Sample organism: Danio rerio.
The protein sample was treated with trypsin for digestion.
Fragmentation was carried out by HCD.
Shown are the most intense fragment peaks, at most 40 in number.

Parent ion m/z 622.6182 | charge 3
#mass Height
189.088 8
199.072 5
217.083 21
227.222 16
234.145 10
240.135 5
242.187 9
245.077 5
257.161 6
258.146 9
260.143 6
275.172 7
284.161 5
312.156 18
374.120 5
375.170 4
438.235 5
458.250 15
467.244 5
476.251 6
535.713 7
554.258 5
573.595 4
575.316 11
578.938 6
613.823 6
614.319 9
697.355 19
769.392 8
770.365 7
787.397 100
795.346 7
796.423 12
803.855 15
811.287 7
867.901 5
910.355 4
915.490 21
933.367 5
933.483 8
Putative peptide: MKDEENGEHVGTTYQK - high, 99%
PTMs: none
Chemical formula: C77H120N22O30S
Mass error: +3.5 ppm
Explained intensity: 34%
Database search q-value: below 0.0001
Protein: Drebrin (dbn1, A0A8M3ALR8)
Species: Danio rerio
Measured neutral mass: 1864.833 Da
Residues whose order the peaks leave open: E4-E8, G11-T13, Q15-K16
Interpreted peaks: y2-18 (257.161); y2-17 (258.146); b2 (260.143); y2 (275.172); y5-17^2+ (312.156); int(DEE) (374.120); b3 (375.170); y3 (438.235); y8^2+ (467.244); b9^2+ (535.713); y15^3+ (578.938); y6 (697.355); y14-17^2+ (795.346); y7 (796.423); y14^2+ (803.855); y15^2+ (867.901); b8 (933.367); y8 (933.483)
Probably co-isolated: DTIKPDVNQSK, 2+, precursor 622.83. Ions: b2 (217.083); y2 (234.145); y4 (476.251); y5 (575.316); y7 (787.397); y8 (915.490)